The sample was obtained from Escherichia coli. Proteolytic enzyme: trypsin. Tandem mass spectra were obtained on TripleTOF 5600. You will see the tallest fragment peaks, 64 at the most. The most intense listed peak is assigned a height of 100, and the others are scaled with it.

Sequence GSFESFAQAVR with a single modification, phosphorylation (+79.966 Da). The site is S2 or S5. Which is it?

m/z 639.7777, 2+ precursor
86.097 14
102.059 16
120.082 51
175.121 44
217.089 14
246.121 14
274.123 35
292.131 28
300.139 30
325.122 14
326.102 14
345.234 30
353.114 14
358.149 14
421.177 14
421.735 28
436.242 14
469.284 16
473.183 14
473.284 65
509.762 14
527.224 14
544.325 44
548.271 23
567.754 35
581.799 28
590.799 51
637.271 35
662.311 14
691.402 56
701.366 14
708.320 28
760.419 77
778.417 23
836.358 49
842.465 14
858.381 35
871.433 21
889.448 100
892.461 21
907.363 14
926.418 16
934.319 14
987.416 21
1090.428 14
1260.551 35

The modification is located at S5, i.e. GSFES[Phospho]FAQAVR. Checked against b3 at 292.131, y9^2 at 567.754 and y7 at 858.381: S5 fits, no fit for S2.

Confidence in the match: 99%
Ions assigned:
imm. F 120.08
y1 175.12
b3-H2O 274.12
b3 292.13
b4 421.18
y4 473.28
y5 544.33
y9^2 567.75
parent-H3PO4^2 590.80
b6-H3PO4 637.27
y6 691.40
y7-H3PO4 760.42
b8-H3PO4 836.36
y7 858.38
y8-H3PO4 889.45
b8 934.32
y8 987.42